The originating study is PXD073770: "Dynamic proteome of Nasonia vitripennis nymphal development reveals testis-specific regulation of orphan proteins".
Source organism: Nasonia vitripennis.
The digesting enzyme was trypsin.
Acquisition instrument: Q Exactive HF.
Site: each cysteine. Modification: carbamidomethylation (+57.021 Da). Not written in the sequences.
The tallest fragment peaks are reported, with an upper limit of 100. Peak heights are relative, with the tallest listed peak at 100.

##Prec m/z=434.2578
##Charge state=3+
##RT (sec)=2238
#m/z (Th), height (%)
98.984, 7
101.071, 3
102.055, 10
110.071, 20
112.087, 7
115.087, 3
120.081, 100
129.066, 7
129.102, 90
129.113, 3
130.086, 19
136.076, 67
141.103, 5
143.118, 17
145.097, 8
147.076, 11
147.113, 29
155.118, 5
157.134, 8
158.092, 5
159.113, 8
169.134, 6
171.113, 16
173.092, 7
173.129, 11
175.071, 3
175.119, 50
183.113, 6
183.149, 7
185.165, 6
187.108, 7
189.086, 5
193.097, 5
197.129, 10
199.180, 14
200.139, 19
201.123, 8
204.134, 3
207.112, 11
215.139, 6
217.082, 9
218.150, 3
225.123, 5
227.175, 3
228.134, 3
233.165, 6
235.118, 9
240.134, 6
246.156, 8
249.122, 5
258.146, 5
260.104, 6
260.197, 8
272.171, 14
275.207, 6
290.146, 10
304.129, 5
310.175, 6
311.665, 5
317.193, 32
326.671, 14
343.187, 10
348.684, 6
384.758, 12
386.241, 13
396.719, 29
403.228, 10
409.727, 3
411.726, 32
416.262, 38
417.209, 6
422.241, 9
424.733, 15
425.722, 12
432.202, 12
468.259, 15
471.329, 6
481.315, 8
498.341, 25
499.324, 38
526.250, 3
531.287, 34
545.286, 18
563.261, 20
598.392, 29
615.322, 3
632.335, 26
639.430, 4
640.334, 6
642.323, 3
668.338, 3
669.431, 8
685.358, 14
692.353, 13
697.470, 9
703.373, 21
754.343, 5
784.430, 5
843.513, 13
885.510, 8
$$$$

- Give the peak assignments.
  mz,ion
112.087,Imm-R-NH3
129.113,Imm-R
158.092,y1-NH3
175.119,y1
240.134,internal GSI-H2O
246.156,y2
258.146,internal GSI
317.193,y3
343.187,y7-H2O 2+
386.241,b4
416.262,y4
471.329,a5
481.315,b5-H2O
499.324,b5
531.287,y5
598.392,b6
632.335,y6
669.431,b7
685.358,y7-H2O
703.373,y7
784.430,y8-H2O
885.510,b9

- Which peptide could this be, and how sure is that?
  KGSILVATDVAAR 0.99

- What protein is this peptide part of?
  RNA helicase (100119520, A0A7M7QJ42), residues 449 to 461.